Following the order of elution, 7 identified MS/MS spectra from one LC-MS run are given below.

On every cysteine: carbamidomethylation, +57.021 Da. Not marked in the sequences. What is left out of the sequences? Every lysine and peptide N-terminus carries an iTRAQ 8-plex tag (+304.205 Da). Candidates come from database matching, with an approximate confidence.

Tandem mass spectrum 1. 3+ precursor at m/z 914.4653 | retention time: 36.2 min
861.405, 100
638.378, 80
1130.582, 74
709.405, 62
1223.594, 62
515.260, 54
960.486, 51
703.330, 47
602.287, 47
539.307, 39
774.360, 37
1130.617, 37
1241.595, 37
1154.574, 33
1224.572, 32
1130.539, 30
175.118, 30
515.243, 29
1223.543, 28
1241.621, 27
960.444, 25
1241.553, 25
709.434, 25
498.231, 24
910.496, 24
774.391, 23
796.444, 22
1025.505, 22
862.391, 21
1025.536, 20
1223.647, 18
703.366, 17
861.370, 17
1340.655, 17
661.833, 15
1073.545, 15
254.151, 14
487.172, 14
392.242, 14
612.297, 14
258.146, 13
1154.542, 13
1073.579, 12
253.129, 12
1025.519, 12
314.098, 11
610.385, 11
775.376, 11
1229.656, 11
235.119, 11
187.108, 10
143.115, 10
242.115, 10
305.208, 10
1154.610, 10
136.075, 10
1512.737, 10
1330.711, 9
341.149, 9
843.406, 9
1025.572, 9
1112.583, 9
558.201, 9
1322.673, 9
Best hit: SFVASNDESVATVGLVSATSPGGER
Confidence: firm
Calculated mass: 2740.3822 Da
Mass error: -3.0 ppm
Explained intensity: 65%
Backbone bonds with an ion: 21 of 24
Residues whose order the peaks leave open: P21-E24
Assignments:
175.118 → y1+
187.108 → int. SV
242.115 → int. SPG
258.146 → int. VAS
392.242 → b1+
498.231 → y5-NH3+
515.260 → y5+
539.307 → b2+
602.287 → y6+
610.385 → a3+
638.378 → b3+
703.330 → y7+
709.405 → b4+
774.360 → y8+
796.444 → b5+
843.406 → y9-H2O+
861.405 → y9+
910.496 → b6+
960.486 → y10+
1025.519 → b7+
1073.545 → y11+
1112.583 → y12-H2O+
1130.582 → y12+
1154.574 → b8+
1223.594 → b9-H2O+
1224.572 → b9-NH3+
1229.656 → y13+
1241.595 → b9+
1322.673 → b10-H2O+
1330.711 → y14+
1340.655 → b10+
1512.737 → b12+

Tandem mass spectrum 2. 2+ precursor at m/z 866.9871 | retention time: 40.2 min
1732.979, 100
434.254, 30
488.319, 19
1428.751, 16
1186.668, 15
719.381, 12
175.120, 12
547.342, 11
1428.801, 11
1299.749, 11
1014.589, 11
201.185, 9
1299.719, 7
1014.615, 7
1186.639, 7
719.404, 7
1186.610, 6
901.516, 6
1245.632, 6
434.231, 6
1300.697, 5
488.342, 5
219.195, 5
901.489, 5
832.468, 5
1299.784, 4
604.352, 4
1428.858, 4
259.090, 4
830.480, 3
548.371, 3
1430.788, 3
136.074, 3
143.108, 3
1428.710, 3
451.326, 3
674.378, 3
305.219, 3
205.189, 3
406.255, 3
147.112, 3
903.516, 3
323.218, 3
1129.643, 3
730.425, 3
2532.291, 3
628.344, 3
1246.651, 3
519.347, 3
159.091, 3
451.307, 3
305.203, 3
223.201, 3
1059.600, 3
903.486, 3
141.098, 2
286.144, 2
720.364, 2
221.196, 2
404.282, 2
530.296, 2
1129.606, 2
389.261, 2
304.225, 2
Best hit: EIGDIAGVADVTIR
Confidence: firm
Calculated mass: 1731.9674 Da
Mass error: -4.5 ppm
Explained intensity: 55%
Backbone bonds with an ion: 9 of 13
Residues whose order the peaks leave open: G7-V8, A9-D10, V11-I13
Assignments:
175.120 → y1+
406.255 → a1+
434.254 → b1+
488.319 → y4+
519.347 → a2+
547.342 → b2+
604.352 → b3+
674.378 → y6+
719.381 → b4+
830.480 → y8+
832.468 → b5+
901.516 → y9+
903.516 → b6+
1014.589 → y10+
1059.600 → b8+
1129.606 → y11+
1186.639 → y12+
1299.719 → y13+
1732.979 → prec+

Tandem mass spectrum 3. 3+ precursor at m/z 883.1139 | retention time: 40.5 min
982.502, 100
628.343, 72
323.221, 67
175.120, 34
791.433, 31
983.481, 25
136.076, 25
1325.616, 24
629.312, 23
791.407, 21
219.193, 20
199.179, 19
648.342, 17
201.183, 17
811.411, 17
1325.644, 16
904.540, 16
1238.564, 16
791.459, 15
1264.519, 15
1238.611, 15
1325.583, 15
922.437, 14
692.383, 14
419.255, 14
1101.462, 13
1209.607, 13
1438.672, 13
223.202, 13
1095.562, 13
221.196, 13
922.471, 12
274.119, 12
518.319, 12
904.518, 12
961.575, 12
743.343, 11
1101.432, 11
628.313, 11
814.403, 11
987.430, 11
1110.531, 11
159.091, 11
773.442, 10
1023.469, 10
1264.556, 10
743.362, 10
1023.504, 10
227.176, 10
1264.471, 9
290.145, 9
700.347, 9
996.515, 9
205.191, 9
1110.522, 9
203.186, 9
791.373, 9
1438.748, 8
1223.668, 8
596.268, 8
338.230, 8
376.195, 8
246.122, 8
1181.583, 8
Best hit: NVSSVLGFDSNQLPANAPIEDR
Confidence: good
Calculated mass: 2646.3556 Da
Mass error: -13.5 ppm
Explained intensity: 25%
Backbone bonds with an ion: 12 of 21
Residues whose order the peaks leave open: F8-D9, S10-Q12, P14-A15, N16-E20
Assignments:
175.120 → y1+
290.145 → y2+
419.255 → b1+
518.319 → b2+
692.383 → b4+
773.442 → b5-H2O+
791.459 → b5+
814.403 → y7+
904.540 → b6+
961.575 → b7+
982.502 → y9+
1095.562 → y10+
1223.668 → b9+

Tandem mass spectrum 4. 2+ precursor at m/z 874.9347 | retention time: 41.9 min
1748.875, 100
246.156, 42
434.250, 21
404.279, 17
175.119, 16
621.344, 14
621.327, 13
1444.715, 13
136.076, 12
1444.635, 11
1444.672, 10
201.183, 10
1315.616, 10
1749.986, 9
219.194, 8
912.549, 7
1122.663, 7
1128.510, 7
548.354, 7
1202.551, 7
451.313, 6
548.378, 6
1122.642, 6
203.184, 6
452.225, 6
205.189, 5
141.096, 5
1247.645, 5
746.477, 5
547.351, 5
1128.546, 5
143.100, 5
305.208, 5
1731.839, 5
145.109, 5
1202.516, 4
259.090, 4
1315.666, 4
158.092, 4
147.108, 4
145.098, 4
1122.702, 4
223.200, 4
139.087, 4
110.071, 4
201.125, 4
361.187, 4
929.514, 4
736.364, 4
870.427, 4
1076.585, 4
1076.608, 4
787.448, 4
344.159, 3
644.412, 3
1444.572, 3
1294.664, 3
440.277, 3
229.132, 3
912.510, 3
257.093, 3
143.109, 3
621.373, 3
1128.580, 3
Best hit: ELSSYEDFLDAR
Confidence: firm
Calculated mass: 1747.8571 Da
Mass error: -1.3 ppm
Explained intensity: 46%
Backbone bonds with an ion: 7 of 11
Residues whose order the peaks leave open: S3-E6, F8-L9
Assignments:
136.076 → Imm-Y
158.092 → y1-NH3+
175.119 → y1+
229.132 → y2-NH3+
246.156 → y2+
344.159 → y3-NH3+
361.187 → y3+
434.250 → b1+
621.327 → y5+
736.364 → y6+
1128.546 → b7+
1202.516 → y10+
1315.616 → y11+
1748.875 → prec+

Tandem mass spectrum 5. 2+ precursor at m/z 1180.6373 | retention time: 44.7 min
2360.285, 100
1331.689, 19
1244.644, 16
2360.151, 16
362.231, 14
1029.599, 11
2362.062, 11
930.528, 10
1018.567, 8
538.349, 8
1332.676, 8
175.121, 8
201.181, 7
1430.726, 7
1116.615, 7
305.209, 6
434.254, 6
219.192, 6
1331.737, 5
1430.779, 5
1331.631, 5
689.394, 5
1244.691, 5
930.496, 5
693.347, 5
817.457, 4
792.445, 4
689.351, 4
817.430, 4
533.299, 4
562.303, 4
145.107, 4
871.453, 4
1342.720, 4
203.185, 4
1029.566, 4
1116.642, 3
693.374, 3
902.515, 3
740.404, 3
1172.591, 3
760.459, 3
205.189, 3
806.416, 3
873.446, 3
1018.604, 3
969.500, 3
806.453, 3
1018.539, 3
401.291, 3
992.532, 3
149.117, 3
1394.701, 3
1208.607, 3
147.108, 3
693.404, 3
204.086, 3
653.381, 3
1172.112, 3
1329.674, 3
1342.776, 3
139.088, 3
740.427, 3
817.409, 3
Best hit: GPTEQLVSPEPEVYEILR
Confidence: firm
Calculated mass: 2359.2578 Da
Mass error: +1.0 ppm
Explained intensity: 51%
Backbone bonds with an ion: 10 of 17
Residues whose order the peaks leave open: P2-E4, P9-E10, P11-V13, Y14-E15
Assignments:
175.121 → y1+
362.231 → b1+
401.291 → y3+
689.394 → b4+
693.404 → y5+
817.430 → b5+
930.528 → b6+
1018.567 → y8+
1029.599 → b7+
1116.615 → b8+
1172.112 → prec-NH3++
1244.644 → y10+
1331.689 → y11+
1342.720 → b10+
1430.779 → y12+
2360.285 → prec+

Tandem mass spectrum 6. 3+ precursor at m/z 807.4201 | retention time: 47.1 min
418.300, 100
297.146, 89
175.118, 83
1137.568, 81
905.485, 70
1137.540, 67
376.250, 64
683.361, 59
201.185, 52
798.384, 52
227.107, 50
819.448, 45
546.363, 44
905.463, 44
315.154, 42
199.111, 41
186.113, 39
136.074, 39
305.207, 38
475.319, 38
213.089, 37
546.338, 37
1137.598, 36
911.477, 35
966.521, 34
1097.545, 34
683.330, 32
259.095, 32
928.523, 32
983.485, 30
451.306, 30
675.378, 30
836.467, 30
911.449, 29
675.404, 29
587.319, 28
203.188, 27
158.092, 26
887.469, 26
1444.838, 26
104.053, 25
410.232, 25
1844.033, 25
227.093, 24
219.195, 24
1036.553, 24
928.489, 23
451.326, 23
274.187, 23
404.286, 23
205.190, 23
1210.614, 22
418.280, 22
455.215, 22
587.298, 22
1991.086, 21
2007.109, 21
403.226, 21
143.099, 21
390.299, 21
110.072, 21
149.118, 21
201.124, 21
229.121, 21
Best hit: AGLSDAFMILNPSPDVPESR
Confidence: good
Calculated mass: 2419.2360 Da
Mass error: +1.0 ppm
Explained intensity: 19%
Backbone bonds with an ion: 9 of 19
Residues whose order the peaks leave open: G2-L3, S4-A6, L10-N11, P12-D15, V16-S19
Assignments:
104.053 → Imm-M
158.092 → y1-NH3+
175.118 → y1+
376.250 → b1+
546.363 → b3+
587.319 → y5+
819.448 → b6+
966.521 → b7+
983.485 → y9+
1097.545 → b8+
1210.614 → y11+

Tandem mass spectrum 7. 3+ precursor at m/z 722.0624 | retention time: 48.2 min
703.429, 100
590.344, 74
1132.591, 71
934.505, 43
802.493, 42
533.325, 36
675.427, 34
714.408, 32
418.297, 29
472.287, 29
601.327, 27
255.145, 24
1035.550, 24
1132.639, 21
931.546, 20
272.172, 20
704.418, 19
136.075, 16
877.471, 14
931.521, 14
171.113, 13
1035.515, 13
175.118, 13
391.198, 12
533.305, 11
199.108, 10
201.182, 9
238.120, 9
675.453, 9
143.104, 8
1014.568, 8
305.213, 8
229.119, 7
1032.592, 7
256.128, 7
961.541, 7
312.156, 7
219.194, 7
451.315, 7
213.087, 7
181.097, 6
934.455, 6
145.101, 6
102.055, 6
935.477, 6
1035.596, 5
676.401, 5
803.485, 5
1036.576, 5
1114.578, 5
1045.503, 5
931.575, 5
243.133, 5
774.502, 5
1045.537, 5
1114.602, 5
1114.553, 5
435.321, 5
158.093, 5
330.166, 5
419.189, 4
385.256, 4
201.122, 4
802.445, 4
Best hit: LDGLVETPTGYIESLPR
Confidence: firm
Calculated mass: 2163.1730 Da
Mass error: -3.5 ppm
Explained intensity: 75%
Backbone bonds with an ion: 16 of 16
Residues whose order the peaks leave open: none
Assignments:
102.055 → Imm-E
136.075 → Imm-Y
158.093 → y1-NH3+
171.113 → int. GL
175.118 → y1+
181.097 → int. TP-H2O
199.108 → int. TP
201.122 → int. SL
229.119 → int. VE
238.120 → int. PTG-H2O
243.133 → int. IE
255.145 → y2-NH3+
256.128 → int. PTG
272.172 → y2+
305.213 → intact tag
312.156 → int. VET-H2O
330.166 → int. VET
385.256 → y3+
418.297 → b1+
419.189 → int. PTGY
472.287 → y4+
533.325 → b2+
590.344 → b3+
601.327 → y5+
703.429 → b4+
714.408 → y6+
774.502 → a5+
802.493 → b5+
877.471 → y7+
931.546 → b6+
934.505 → y8+
1014.568 → b7-H2O+
1032.592 → b7+
1035.550 → y9+
1114.578 → y10-H2O+
1132.591 → y10+

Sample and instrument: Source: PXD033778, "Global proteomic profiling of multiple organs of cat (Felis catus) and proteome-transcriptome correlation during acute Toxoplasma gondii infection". The sample material stems from Felis catus. Digest: trypsin. Mass spectrometer used: TripleTOF 5600.